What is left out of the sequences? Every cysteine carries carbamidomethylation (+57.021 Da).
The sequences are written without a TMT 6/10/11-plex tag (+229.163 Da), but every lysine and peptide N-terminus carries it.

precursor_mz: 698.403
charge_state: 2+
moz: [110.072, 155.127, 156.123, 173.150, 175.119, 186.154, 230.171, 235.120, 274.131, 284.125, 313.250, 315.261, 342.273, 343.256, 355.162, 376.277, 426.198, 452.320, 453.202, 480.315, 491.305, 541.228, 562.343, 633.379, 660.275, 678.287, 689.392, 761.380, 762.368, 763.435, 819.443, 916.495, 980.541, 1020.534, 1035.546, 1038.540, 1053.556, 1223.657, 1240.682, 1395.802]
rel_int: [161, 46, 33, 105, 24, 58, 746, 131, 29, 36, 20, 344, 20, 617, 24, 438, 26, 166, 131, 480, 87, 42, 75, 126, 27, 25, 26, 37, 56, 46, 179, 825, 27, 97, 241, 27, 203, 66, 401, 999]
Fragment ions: 376.277 = y1+ +K, 491.305 = y2+ +D, 562.343 = y3+ +A, 633.379 = y4+ +A, 819.443 = y6+ +GE, 916.495 = y7+ +P, 1053.556 = y8+ +H, 343.256 = b1+ +I, 480.315 = b2+ +H, 763.435 = b5+ +PGE, 1020.534 = b8+ +AAD, 1035.546 = y8-H2O+, 315.261 = a1+, 452.320 = a2+, 1395.802 = p+, 235.120 = int. HP, 284.125 = int. PGE, 355.162 = int. PGEA, 426.198 = int. PGEAA, 541.228 = int. PGEAAD, 110.072 = Imm-H, 230.171 = tag ion
Putative IDs:
- IHPGEAADK, probability 99%
Modifications: only the fixed ones | Matched intensity: 84% | Bonds covered: 7 of 8 | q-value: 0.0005 | Protein: Glutamine synthetase (glnA1, Q0K990) | Residues: 389-397 | Precursor neutral mass: 1394.791 Da | Stretches of unproven order: G4-E5

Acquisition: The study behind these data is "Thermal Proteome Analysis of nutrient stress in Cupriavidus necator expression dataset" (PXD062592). Origin (species): Cupriavidus necator H16. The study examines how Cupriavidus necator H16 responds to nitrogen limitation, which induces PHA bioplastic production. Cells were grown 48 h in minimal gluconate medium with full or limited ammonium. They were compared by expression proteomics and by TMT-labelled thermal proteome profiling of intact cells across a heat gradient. Digestion protease: trypsin. Instrument: Q Exactive. Processing: isotope clusters collapsed and converted to charge 1; other peaks left as measured.